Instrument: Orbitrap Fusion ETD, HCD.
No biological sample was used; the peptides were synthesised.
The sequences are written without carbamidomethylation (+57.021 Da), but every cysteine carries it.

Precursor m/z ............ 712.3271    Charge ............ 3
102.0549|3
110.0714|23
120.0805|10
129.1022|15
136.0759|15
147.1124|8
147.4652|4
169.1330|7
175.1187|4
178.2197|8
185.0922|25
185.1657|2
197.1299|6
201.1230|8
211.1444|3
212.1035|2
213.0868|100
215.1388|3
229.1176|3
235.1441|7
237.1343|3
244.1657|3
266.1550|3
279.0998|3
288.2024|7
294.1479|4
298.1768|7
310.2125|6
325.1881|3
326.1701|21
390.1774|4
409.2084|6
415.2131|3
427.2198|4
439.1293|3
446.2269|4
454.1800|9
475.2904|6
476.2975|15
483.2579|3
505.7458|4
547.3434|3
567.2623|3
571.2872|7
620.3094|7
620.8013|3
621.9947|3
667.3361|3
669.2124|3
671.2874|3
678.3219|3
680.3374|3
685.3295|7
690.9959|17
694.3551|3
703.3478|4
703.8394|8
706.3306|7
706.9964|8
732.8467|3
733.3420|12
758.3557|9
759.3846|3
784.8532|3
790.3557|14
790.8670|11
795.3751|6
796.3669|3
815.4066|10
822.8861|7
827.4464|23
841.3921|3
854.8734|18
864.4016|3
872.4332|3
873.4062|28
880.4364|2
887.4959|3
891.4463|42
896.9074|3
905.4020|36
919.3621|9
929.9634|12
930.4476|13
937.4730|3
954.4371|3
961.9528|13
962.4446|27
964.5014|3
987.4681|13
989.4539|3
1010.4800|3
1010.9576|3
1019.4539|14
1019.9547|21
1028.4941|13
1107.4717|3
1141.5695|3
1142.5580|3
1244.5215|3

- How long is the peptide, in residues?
  The peptide is 17 residues long.

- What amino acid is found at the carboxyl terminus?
  Lysine (K).

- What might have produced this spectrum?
  PDITEDCYLHPNILCM[+15.9949]K
Confidence: near certain, 99%

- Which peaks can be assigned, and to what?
  y1 at 147.1124, y2 at 294.1479, y3 at 454.1800, y4 at 567.2623, y5 at 680.3374, y7 at 891.4463, y7++ at 446.2269, y8 at 1028.4941, y9 at 1141.5695, y9++ at 571.2872, y11++ at 732.8467, y12++ at 790.3557, y13++ at 854.8734, y14++ at 905.4020, y15++ at 961.9528, y16++ at 1019.4539, b2 at 213.0868, b3 at 326.1701, b4 at 427.2198, b6 at 671.2874, b9 at 1107.4717, b10 at 1244.5215, b13++ at 784.8532, b14++ at 841.3921, y1-H2O at 129.1022, y3-CH4SO at 390.1774, y7-CH4SO at 827.4464, y8-CH4SO at 964.5014, y12-CH4SO++ at 758.3557, y13-CH4SO++ at 822.8861, y14-CH4SO++ at 873.4062, y14-NH3++ at 896.9074, y16-CH4SO++ at 987.4681, y16-NH3++ at 1010.9576, b4-H2O at 409.2084, a2 at 185.0922, a3 at 298.1768, precursor-CH4SO+++ at 690.9959, precursor-H2O+++ at 706.3306, int(IT-H2O) at 197.1299, int(DI-CO) at 201.1230, int(PN) at 212.1035, int(IT) at 215.1388, int(DI) at 229.1176, int(PNI) at 325.1881, int(DCY) at 439.1293, imm E at 102.0549, imm H at 110.0714, imm Y at 136.0759, y12++ 13C at 790.8670, y15++ 13C at 962.4446, y16++ 13C at 1019.9547, y9 13C at 1142.5580

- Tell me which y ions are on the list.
  y1, y2, y3, y4, y5, y7, y8, y9, y11, y12, y13, y14, y15 and y16.